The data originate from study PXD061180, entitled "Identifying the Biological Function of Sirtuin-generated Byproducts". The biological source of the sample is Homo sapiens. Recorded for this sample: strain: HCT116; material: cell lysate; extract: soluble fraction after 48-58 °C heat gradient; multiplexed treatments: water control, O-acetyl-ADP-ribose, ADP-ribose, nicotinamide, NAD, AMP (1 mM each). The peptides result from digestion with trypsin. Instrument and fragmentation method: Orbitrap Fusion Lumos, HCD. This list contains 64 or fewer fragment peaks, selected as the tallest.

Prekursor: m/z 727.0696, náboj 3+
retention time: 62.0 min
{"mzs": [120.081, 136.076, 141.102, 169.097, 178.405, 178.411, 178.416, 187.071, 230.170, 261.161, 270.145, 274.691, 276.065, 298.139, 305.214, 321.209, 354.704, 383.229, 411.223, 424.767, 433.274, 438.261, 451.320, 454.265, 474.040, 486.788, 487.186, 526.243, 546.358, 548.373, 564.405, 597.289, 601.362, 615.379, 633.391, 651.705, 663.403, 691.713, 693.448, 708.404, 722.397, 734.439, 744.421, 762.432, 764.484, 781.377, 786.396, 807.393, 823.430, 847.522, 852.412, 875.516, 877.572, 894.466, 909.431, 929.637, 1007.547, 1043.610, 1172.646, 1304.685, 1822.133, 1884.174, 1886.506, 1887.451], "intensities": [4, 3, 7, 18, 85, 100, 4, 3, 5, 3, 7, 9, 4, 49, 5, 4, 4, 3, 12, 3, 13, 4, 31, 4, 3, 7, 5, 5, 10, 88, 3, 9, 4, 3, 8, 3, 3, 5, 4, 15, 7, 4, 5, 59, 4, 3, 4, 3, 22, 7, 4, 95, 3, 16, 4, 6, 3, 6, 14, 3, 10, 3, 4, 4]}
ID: [+304.2071]-QLSEIPAELADC[+57.0215]PK[+304.2071] (prob. 0.99)
Mods: a TMTpro tag on the N-terminus, carbamidomethylation on C12 and a TMTpro tag on K14; Monoisotopic mass: 2178.1852 Da; Error: +0.8 ppm; Source protein: Leucine-rich repeat-containing protein 47 (LRRC47, Q8N1G4); Position in protein: 213-226; Protein's organism: Homo sapiens; Measured neutral mass: 2178.187 Da; Termini: one end was not made by the enzyme
Peak annotations: 141.102 [int PA-28]; 169.097 [int PA]; 187.071 [int AD]; 274.691 [y2^2]; 276.065 [int DC[+57.0215]]; 298.139 [int PAE]; 305.214 [intact tag]; 354.704 [y3^2]; 411.223 [int EIPA]; 433.274 [b1]; 451.320 [y1]; 546.358 [b2]; 548.373 [y2]; 597.289 [int PAELAD]; 615.379 [b3-18]; 633.391 [b3]; 708.404 [y3]; 734.439 [a4]; 744.421 [b4-18]; 762.432 [b4]; 823.430 [y4]; 847.522 [a5]; 875.516 [b5]; 894.466 [y5]; 1007.547 [y6]; 1043.610 [b7]; 1172.646 [b8]; 1304.685 [y9]